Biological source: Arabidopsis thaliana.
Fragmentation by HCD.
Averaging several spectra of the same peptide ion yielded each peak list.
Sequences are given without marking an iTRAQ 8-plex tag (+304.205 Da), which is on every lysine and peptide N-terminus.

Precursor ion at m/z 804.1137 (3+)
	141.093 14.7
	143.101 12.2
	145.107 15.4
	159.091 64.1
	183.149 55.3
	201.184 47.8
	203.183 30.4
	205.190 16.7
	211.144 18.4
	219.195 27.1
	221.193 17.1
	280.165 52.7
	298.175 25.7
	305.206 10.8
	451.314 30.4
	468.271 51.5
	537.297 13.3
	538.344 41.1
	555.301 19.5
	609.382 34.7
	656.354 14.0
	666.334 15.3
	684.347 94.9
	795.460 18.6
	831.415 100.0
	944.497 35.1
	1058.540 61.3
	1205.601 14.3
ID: YSEFINFPISLWASK
Est. probability: 99%
Also possible: nothing close
Molecular formula: C102[13C]14H172N24[15N]2O29
Monoisotopic mass: 2409.3194 Da
Intensity explained: 81%
Bond coverage: 11 of 14
Protein: Endoplasmin homolog (HSP90-7, Q9STX5)
Residues: 272-286
Order taken from the database: P8-L11
Marked peaks: imm W 159.09, internal-PI-CO 183.15, internal-PI 211.14, internal-PIS-H2O 280.17, internal-PIS 298.18, intact tag 305.21, y1 451.31, b1 468.27, b2-H2O 537.30, y2 538.34, b2 555.30, y3 609.38, a3 656.35, b3-H2O 666.33, b3 684.35, y4 795.46, b4 831.42, b5 944.50, b6 1058.54, b7 1205.60